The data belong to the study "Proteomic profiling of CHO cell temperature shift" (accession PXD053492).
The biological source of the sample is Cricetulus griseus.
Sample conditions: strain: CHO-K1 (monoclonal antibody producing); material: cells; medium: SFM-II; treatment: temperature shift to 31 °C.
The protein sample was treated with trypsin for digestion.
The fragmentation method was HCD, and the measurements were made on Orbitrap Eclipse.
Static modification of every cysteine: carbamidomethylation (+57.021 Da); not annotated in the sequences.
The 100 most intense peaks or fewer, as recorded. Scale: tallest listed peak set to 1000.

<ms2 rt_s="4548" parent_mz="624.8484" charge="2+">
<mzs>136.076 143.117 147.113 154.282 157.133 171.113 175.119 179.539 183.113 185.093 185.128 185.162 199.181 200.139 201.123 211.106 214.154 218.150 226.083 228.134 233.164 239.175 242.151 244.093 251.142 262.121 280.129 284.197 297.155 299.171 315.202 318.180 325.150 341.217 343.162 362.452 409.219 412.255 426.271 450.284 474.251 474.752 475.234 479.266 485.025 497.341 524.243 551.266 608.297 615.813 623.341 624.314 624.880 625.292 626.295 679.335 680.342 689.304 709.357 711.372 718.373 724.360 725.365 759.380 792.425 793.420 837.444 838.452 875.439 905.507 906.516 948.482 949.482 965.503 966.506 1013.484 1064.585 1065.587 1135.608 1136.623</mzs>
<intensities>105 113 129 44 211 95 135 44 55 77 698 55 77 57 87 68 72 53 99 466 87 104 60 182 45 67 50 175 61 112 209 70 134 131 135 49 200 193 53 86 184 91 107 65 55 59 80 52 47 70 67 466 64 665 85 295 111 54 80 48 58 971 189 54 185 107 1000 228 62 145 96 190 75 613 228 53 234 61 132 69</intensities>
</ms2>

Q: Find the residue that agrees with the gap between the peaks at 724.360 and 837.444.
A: Measured gap 113.084 versus residue mass 113.084: a match to leucine or isoleucine (L/I).

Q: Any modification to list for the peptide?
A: No, nothing to report.

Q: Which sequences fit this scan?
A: IAVQIVTDAYR
Probability: 99%

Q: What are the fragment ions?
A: 136.076 = imm Y | 143.117 = int AV-CO | 157.133 = a2 | 171.113 = int AV | 175.119 = y1 | 183.113 = int VT-H2O | 185.128 = b2 | 200.139 = int VQ-CO | 201.123 = int VT | 214.154 = int QI-CO | 228.134 = int VQ | 242.151 = int QI | 284.197 = b3 | 299.171 = int AVQ | 341.217 = int VQI | 409.219 = y3 | 412.255 = b4 | 474.251 = y8-H2O++ | 474.752 = y8-H2O++ iso1 | 524.243 = y4 | 724.360 = y6 | 725.365 = y6 iso1 | 837.444 = y7 | 838.452 = y7 iso1 | 948.482 = y8-NH3 | 949.482 = y8-NH3 iso1 | 965.503 = y8 | 966.506 = y8 iso1 | 1135.608 = y10
Another precursor seems to contribute: ENVLIAEGAGFK (2+, m/z 624.33): 147.113 = y1 | 244.093 = b2 | 343.162 = b3 | 679.335 = y7 | 792.425 = y8 | 905.507 = y9